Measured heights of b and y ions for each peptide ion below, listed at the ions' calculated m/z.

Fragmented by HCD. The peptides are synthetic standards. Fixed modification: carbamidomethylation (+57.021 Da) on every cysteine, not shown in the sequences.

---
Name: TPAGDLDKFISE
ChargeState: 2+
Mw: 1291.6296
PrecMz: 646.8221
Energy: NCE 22
ms2:
- [148.06, 15, "y1"]
- [199.11, 13, "b2"]
- [235.09, 100, "y2"]
- [270.14, 15, "b3"]
- [327.17, 5, "b4"]
- [348.18, 9, "y3"]
- [442.19, 8, "b5"]
- [473.24, 9, "b9^2+"]
- [495.24, 4, "y4"]
- [529.78, 33, "b10^2+"]
- [547.77, 5, "y10^2+"]
- [555.28, 7, "b6"]
- [573.30, 39, "b11^2+"]
- [596.30, 43, "y11^2+"]
- [623.34, 5, "y5"]
- [670.30, 6, "b7"]
- [738.37, 8, "y6"]
- [798.40, 6, "b8"]
- [851.45, 5, "y7"]
- [945.47, 14, "b9"]
- [966.48, 5, "y8"]
- [1023.50, 12, "y9"]
- [1058.55, 51, "b10"]
- [1094.54, 13, "y10"]
- [1145.58, 6, "b11"]

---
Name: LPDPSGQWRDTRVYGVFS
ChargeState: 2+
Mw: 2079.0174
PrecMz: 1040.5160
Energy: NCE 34
ms2:
- [253.12, 3, "y2"]
- [326.17, 1, "b3"]
- [627.30, 1, "b11^2+"]
- [695.34, 1, "b7"]
- [705.35, 1, "b12^2+"]
- [757.38, 1, "y12^2+"]
- [785.89, 1, "y13^2+"]
- [829.41, 1, "y14^2+"]
- [864.93, 1, "b15^2+"]
- [877.93, 100, "y15^2+"]
- [914.46, 1, "b16^2+"]
- [928.49, 14, "y8"]
- [935.45, 3, "y16^2+"]
- [987.99, 2, "b17^2+"]
- [1043.52, 2, "y9"]
- [1152.54, 5, "b10"]

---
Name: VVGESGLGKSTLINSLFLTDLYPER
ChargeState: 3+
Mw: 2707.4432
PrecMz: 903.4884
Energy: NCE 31
ms2:
- [175.12, 28, "y1"]
- [199.14, 19, "b2"]
- [256.17, 8, "b3"]
- [385.21, 10, "b4"]
- [401.21, 81, "y3"]
- [472.24, 7, "b5"]
- [564.28, 58, "y4"]
- [621.36, 10, "b13^2+"]
- [642.35, 9, "b7"]
- [677.36, 42, "y11^2+"]
- [677.36, 42, "y5"]
- [678.38, 22, "b14^2+"]
- [721.90, 38, "b15^2+"]
- [792.39, 45, "y6"]
- [827.46, 10, "b9"]
- [851.97, 11, "b17^2+"]
- [893.44, 100, "y7"]
- [1006.52, 74, "y8"]
- [1128.63, 15, "b12"]
- [1153.59, 100, "y9"]
- [1241.71, 14, "b13"]
- [1255.66, 20, "y23^2+"]
- [1266.67, 14, "y10"]
- [1267.67, 12, "b24^2+"]
- [1353.70, 9, "y11"]
- [1467.75, 18, "y12"]

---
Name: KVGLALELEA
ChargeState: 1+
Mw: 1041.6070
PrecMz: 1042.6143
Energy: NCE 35
ms2:
- [219.10, 4, "y2"]
- [228.17, 7, "b2"]
- [285.19, 8, "b3"]
- [332.18, 8, "y3"]
- [398.28, 36, "b4"]
- [461.22, 3, "y4"]
- [469.31, 65, "b5"]
- [574.31, 4, "y5"]
- [582.40, 69, "b6"]
- [711.44, 100, "b7"]
- [824.52, 65, "b8"]
- [953.57, 47, "b9"]

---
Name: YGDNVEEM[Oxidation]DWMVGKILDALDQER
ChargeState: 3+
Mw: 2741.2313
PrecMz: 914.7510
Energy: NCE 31
ms2:
- [175.12, 20, "y1"]
- [221.09, 21, "b2"]
- [304.16, 6, "y2"]
- [336.12, 28, "b3"]
- [432.22, 56, "y3"]
- [450.16, 30, "b4"]
- [547.25, 22, "y4"]
- [549.23, 35, "b5"]
- [600.83, 9, "y10^2+"]
- [629.34, 20, "y11^2+"]
- [660.33, 17, "y5"]
- [678.27, 7, "b6"]
- [678.88, 11, "y12^2+"]
- [731.37, 86, "y6"]
- [744.40, 12, "y13^2+"]
- [837.44, 23, "y14^2+"]
- [846.40, 80, "y7"]
- [894.95, 8, "y15^2+"]
- [959.48, 100, "y8"]
- [968.47, 25, "y16^2+"]
- [1032.99, 40, "y17^2+"]
- [1069.38, 5, "b9"]
- [1072.56, 80, "y9"]
- [1097.51, 94, "y18^2+"]
- [1098.50, 63, "b19^2+"]
- [1147.05, 20, "y19^2+"]
- [1200.66, 11, "y10"]
- [1204.07, 7, "y20^2+"]
- [1257.68, 79, "y11"]
- [1261.58, 8, "y21^2+"]
- [1290.09, 12, "y22^2+"]
- [1356.75, 34, "y12"]
- [1487.79, 10, "y13"]

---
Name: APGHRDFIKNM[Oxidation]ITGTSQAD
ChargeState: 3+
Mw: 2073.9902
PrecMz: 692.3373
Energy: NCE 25
ms2:
- [134.04, 30, "y1"]
- [169.10, 2, "b2"]
- [205.08, 49, "y2"]
- [226.12, 2, "b3"]
- [333.14, 4, "y3"]
- [420.17, 3, "y4"]
- [447.73, 3, "b8^2+"]
- [511.78, 3, "b9^2+"]
- [519.28, 3, "b5"]
- [568.80, 8, "b10^2+"]
- [634.31, 3, "b6"]
- [642.32, 18, "b11^2+"]
- [698.86, 16, "b12^2+"]
- [749.39, 13, "b13^2+"]
- [777.90, 10, "b14^2+"]
- [781.37, 3, "b7"]
- [828.42, 34, "b15^2+"]
- [871.94, 45, "b16^2+"]
- [894.46, 10, "b8"]
- [935.97, 100, "b17^2+"]
- [953.96, 4, "y17^2+"]
- [971.48, 11, "b18^2+"]

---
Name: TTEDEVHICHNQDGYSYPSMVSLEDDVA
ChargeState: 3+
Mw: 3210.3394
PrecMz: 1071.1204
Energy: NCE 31
ms2:
- [189.12, 27, "y2"]
- [203.10, 6, "b2"]
- [732.81, 9, "b12^2+"]
- [748.34, 12, "y7"]
- [790.33, 37, "b13^2+"]
- [812.34, 12, "b7"]
- [818.84, 25, "b14^2+"]
- [900.37, 51, "b15^2+"]
- [925.43, 13, "b8"]
- [943.88, 51, "b16^2+"]
- [1025.42, 100, "b17^2+"]
- [1117.46, 45, "b19^2+"]
- [1162.53, 14, "y11"]
- [1182.98, 41, "b20^2+"]
- [1232.51, 53, "b21^2+"]
- [1276.03, 14, "b22^2+"]
- [1512.12, 8, "b26^2+"]

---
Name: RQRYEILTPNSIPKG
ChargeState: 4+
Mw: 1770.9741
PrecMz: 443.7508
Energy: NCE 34
ms2:
- [151.10, 1, "y3^2+"]
- [204.13, 25, "y2"]
- [221.14, 2, "b3^2+"]
- [245.13, 1, "b5^3+"]
- [301.19, 100, "y3"]
- [302.67, 1, "b4^2+"]
- [354.20, 2, "b8^3+"]
- [356.70, 7, "y7^2+"]
- [367.19, 62, "b5^2+"]
- [414.27, 5, "y4"]
- [423.73, 45, "b6^2+"]
- [480.27, 59, "b7^2+"]
- [501.30, 10, "y5"]
- [530.80, 84, "b8^2+"]
- [566.32, 2, "b14^3+"]
- [579.32, 3, "b9^2+"]
- [615.35, 5, "y6"]
- [636.35, 24, "b10^2+"]
- [666.36, 8, "y12^2+"]
- [679.86, 9, "b11^2+"]
- [712.40, 3, "y7"]
- [846.46, 2, "b6"]
- [959.54, 2, "b7"]